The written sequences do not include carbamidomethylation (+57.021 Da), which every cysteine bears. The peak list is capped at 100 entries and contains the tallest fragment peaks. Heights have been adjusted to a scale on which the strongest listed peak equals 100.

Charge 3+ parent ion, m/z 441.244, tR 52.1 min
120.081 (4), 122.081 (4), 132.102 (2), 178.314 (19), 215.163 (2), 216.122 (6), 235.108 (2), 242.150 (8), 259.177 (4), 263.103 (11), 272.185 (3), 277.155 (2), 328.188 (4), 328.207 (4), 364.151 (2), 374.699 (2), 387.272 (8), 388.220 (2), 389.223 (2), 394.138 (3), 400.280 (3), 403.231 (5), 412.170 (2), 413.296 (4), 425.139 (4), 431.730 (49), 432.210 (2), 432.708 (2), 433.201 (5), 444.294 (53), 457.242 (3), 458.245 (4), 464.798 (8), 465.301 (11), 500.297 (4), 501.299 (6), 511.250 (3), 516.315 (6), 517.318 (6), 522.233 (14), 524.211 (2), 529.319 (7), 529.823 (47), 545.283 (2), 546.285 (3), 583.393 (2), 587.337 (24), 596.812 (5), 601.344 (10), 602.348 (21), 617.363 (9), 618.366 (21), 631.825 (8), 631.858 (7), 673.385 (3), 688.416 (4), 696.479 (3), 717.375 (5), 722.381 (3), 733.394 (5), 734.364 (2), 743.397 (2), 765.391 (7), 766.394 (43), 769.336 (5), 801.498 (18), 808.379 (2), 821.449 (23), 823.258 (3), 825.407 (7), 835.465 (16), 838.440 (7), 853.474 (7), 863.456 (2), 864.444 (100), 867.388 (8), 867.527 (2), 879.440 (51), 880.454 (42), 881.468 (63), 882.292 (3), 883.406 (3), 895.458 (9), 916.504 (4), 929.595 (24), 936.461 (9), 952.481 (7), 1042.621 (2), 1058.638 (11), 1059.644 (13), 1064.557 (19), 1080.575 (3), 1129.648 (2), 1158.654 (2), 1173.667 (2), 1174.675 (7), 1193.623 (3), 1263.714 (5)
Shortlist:
1) LQKGFPIKEDF 99%
Modifications: none | Share of listed intensity explained: 36% | Bond coverage: 10 of 10 | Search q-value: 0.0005 | Protein match: Alpha-2-antiplasmin (SERPINF2, P08697) | Location: 168-178 | Taxon: Homo sapiens | Measured neutral mass: 1320.710 Da
Annotated peaks: 374.699 [y6 2+] | 895.458 [y7] | 952.481 [y8] | 1080.575 [y9] | 394.138 [z3] | 522.233 [z4] | 879.440 [z7] | 936.461 [z8] | 1064.557 [z9] | 596.812 [z10 2+] | 242.150 [b2] | 259.177 [c2] | 387.272 [c3] | 444.294 [c4] | 688.416 [c6] | 801.498 [c7] | 929.595 [c8] | 465.301 [c8 2+] | 1058.638 [c9] | 529.823 [c9 2+] | 1173.667 [c10] | 587.337 [c10 2+] | 263.103 [y2-H2O] | 1193.623 [z10+H] | 120.081 [imm. F] | 1059.644 [c9 M+1]

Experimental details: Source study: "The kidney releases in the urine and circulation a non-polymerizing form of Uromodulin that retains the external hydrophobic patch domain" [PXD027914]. Material from Homo sapiens was analysed. Recorded for this sample: method: Orbitrap Fusion Lumos, chymotrypsin digest, EThcD. The proteins underwent chymotrypsin digestion. MS/MS fragmentation: EThcD.